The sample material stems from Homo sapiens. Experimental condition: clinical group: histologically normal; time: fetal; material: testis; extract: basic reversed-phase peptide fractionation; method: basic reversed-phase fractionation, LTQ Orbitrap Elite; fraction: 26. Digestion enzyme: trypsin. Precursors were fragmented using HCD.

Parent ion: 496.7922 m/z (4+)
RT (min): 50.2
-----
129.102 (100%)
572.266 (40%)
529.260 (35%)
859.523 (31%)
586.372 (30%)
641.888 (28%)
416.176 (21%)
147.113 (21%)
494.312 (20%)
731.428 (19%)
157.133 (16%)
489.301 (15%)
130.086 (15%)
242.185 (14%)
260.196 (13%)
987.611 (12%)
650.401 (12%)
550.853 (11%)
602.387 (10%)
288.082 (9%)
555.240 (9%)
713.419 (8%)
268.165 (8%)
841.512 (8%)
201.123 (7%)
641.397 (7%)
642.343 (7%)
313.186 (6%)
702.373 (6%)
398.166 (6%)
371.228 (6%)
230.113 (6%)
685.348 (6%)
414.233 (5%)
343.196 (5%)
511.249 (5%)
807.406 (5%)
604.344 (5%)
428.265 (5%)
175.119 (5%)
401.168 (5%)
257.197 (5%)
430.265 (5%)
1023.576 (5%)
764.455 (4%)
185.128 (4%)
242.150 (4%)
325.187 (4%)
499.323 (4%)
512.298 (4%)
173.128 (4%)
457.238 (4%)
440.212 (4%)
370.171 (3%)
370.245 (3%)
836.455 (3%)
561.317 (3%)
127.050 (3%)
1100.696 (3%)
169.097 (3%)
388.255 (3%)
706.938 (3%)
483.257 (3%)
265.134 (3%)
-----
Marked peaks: 147.113 [y1 +K] | 260.196 [y2 +I] | 388.255 [y3 +Q] | 489.301 [y4 +T] | 602.387 [y5 +L] | 731.428 [y6 +E] | 859.523 [y7 +K] | 430.265 [y7++] | 987.611 [y8 +K] | 494.312 [y8++] | 1100.696 [y9 +I] | 550.853 [y9++] | 586.372 [y10++ +A] | 650.401 [y11++ +Q] | 706.938 [y12++ +L] | 764.455 [y13++ +D] | 457.238 [b4] | 572.266 [b5 +D] | 685.348 [b6 +L] | 130.086 [y1-NH3] | 242.185 [y2-H2O] | 370.245 [y3-H2O] | 371.228 [y3-NH3] | 713.419 [y6-H2O] | 841.512 [y7-H2O] | 641.397 [y11-H2O++] | 641.888 [y11-NH3++] | 268.165 [b2-NH3] | 325.187 [b3-NH3] | 440.212 [b4-NH3] | 555.240 [b5-NH3] | 129.102 [a1] | 257.197 [a2] | 157.133 [AI-CO internal] | 185.128 [AI internal] | 230.113 [TQ internal] | 242.150 [LQ internal] | 288.082 [GDD internal] | 313.186 [LQA internal] | 343.196 [LTQ internal] | 401.168 [GDDL internal] | 416.176 [KGDD internal] | 499.323 [IKKE internal]
Best candidate: [Carbamyl]-LKGDDLQAIKKELTQIK (very strong)
Modifications: carbamylation on the N-terminus
Formula: C87H154N24O28
Calculated monoisotopic mass: 1983.1364 Da
Error: +1.6 ppm
Share of listed intensity explained: 81%
From protein: Heterogeneous nuclear ribonucleoproteins C1/C2 (HNRNPC, P07910)
Location: 188-204
Measured neutral mass: 1983.140 Da